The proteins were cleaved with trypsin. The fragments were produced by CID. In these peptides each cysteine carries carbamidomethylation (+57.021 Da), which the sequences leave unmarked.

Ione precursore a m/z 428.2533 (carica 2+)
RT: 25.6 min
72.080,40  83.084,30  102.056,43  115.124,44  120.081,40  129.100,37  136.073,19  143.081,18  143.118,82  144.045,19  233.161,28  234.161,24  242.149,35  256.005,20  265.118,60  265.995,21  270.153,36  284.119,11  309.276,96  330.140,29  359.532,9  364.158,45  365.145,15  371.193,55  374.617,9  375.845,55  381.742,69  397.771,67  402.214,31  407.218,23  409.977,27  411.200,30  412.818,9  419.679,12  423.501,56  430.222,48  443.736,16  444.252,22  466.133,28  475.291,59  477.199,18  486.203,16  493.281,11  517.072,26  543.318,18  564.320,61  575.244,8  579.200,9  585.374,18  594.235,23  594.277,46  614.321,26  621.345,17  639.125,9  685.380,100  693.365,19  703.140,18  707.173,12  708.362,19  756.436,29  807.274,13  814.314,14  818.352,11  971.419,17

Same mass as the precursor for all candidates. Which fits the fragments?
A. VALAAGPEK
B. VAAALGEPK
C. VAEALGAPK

Which one? B, VAAALGEPK.

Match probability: 90%
Assignments:
  72.080 immonium V
  102.056 immonium E
  129.100 y1-H2O
  143.118 a2
  242.149 b3
  430.222 y4
  543.318 y5
  685.380 y7
  756.436 y8